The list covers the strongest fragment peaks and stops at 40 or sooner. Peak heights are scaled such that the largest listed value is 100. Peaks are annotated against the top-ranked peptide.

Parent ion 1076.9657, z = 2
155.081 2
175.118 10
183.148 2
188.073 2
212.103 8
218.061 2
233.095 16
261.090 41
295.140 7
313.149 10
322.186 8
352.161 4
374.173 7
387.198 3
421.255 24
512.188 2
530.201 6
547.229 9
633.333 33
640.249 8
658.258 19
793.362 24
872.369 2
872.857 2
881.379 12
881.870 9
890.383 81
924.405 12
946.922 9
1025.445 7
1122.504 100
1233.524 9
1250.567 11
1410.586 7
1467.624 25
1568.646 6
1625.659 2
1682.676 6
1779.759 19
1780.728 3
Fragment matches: 175.118 y1 +R; 322.186 y2 +F; 421.255 y3 +V; 633.333 y5 +PD; 793.362 y6 +C[Carbamidomethyl]; 924.405 y7 +M; 1025.445 y8 +T; 1122.504 y9 +P; 1250.567 y10 +Q; 1410.586 y11 +C[Carbamidomethyl]; 1467.624 y12 +G; 1568.646 y13 +T; 1779.759 y16 +PGG; 890.383 y16 2+; 946.922 y17 2+ +L; 261.090 b2 +ME; 374.173 b3 +L; 1233.524 y10-NH3; 881.379 y16-H2O 2+; 881.870 y16-NH3 2+; 233.095 a2; 155.081 internal-PG; 212.103 internal-PGG; 313.149 internal-PGGT; 530.201 internal-PGGTGC[Carbamidomethyl]
Best hit: MELPGGTGC[Carbamidomethyl]QPTMC[Carbamidomethyl]PDVFR
Confidence in the match: 99%
Elemental formula: C89H141N25O29S4; Calculated mass: 2151.9210 Da; Share of listed intensity explained: 87%; Bonds covered: 14 of 18; Neutral mass: 2151.917 Da; Order not shown by the fragments: M1-E2, P4-G6, P15-D16

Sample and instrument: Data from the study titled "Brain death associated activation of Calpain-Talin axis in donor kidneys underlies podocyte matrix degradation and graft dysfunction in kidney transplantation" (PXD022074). The sample originates from Homo sapiens. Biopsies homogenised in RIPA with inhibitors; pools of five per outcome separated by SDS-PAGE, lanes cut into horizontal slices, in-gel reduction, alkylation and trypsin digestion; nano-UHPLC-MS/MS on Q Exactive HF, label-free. Sample details: run type: fraction series; material: kidney cortex biopsy, pooled; fraction: gel slice 13. Digest: trypsin. Spectra were acquired on Q Exactive HF.